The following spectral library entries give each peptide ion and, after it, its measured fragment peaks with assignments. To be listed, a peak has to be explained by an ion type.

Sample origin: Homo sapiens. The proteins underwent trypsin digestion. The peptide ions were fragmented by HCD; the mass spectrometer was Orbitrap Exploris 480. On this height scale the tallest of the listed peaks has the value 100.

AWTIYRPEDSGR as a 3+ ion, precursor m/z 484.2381
ion at 136.075, 7 = Y immonium | ion at 159.091, 5 = W immonium | ion at 175.118, 3 = y(1) | ion at 187.143, 6 = internal TI-28
ion at 197.128, 3 = internal TI-18 | ion at 215.138, 2 = internal TI | ion at 230.128, 18 = a(2) | ion at 258.122, 15 = b(2)
ion at 319.170, 16 = y(3) | ion at 378.200, 3 = internal TIY | ion at 490.231, 20 = y(8)(2+) | ion at 534.304, 2 = internal TIYR
ion at 546.772, 22 = y(9)(2+) | ion at 588.292, 3 = y(10)-18(2+) | ion at 597.296, 100 = y(10)(2+) | ion at 660.291, 6 = y(6)
ion at 690.338, 3 = y(11)(2+) | ion at 690.839, 5 = y(11)(2+) 13C | ion at 962.437, 4 = y(8)-17
Est. probability: 99%

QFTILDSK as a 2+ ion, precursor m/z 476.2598
ion at 120.080, 23 = F immonium | ion at 129.102, 16 = y(1)-18 | ion at 130.086, 7 = y(1)-17 | ion at 147.112, 16 = y(1)
ion at 187.144, 20 = internal TI-28 | ion at 215.139, 9 = internal TI | ion at 216.135, 12 = y(2)-18 | ion at 234.144, 100 = y(2)
ion at 248.138, 21 = a(2) | ion at 258.121, 15 = b(2)-18 | ion at 349.169, 28 = y(3) | ion at 359.170, 11 = b(3)-18
ion at 360.154, 13 = b(3)-17 | ion at 462.253, 72 = y(4) | ion at 467.254, 55 = p-18(2+) | ion at 472.255, 7 = b(4)-18
ion at 575.335, 28 = y(5) | ion at 585.338, 10 = b(5)-18 | ion at 676.382, 57 = y(6) | ion at 700.360, 39 = b(6)-18
ion at 823.454, 10 = y(7)
Est. probability: 99%